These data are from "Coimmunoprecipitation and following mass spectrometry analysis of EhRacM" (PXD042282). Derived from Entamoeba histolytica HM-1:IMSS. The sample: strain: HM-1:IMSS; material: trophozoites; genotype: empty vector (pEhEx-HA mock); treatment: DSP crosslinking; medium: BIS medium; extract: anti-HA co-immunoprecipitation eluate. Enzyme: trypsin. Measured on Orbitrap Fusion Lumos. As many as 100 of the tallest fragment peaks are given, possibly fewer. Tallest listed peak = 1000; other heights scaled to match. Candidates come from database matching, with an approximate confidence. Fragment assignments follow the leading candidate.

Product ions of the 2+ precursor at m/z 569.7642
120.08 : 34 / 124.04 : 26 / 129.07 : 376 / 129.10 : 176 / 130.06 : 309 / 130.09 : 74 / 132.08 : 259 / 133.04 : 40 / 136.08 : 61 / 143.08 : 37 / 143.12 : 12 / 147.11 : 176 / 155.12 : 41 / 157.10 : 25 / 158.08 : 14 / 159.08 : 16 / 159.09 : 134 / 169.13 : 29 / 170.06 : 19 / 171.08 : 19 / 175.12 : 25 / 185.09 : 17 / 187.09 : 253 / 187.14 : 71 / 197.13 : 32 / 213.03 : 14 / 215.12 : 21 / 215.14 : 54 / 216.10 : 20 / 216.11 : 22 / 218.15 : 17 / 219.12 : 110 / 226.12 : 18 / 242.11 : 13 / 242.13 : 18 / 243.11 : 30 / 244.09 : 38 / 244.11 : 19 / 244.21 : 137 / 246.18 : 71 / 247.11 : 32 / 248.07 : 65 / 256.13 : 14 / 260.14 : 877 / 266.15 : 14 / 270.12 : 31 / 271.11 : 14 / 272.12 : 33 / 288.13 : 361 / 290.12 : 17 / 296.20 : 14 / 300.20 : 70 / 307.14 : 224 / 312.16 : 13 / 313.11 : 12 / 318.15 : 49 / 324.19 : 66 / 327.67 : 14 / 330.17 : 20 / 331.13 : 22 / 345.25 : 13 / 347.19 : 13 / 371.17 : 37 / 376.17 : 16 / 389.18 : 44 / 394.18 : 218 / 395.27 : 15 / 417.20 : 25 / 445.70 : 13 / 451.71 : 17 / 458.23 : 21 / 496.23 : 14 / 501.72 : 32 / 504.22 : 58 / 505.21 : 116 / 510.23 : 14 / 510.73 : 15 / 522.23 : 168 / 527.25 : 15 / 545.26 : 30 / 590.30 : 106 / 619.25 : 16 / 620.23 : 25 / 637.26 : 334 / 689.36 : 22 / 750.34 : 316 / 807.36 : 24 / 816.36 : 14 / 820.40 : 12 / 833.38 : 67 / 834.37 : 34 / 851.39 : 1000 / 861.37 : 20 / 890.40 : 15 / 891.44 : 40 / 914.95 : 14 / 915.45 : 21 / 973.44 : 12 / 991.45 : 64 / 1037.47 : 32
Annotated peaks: 129.10 -> y1-H2O | 130.09 -> y1-NH3 | 133.04 -> imm(C(cam)) | 147.11 -> y1 | 159.09 -> imm(W) | 187.14 -> int(TL-CO) | 197.13 -> int(TL-H2O) | 215.14 -> int(TL) | 216.10 -> int(QS) | 244.09 -> int(DQ) | 248.07 -> int(SC(cam)) | 260.14 -> a2 | 270.12 -> b2-H2O | 288.13 -> b2 | 290.12 -> y2-NH3 | 307.14 -> y2 | 312.16 -> int(TLD-H2O) | 313.11 -> int(DQS-H2O) | 330.17 -> int(TLD) | 331.13 -> int(DQS) | 371.17 -> b3-H2O | 376.17 -> y3-H2O | 389.18 -> b3 | 394.18 -> y3 | 417.20 -> y7-H2O^2 | 458.23 -> int(TLDQ) | 504.22 -> y4-H2O | 505.21 -> y4-NH3 | 510.23 -> y8-H2O^2 | 510.73 -> y8-NH3^2 | 522.23 -> y4 | 619.25 -> y5-H2O | 620.23 -> y5-NH3 | 637.26 -> y5 | 750.34 -> y6 | 833.38 -> y7-H2O | 834.37 -> y7-NH3 | 851.39 -> y7 | 1037.47 -> y8
Rank 1: TWTLDQSC(cam)K
Match confidence: confident
Molecular formula: C48H75N13O17S
Mass error: +1.2 ppm
Explained intensity: 63%
Bond coverage: 8 of 8
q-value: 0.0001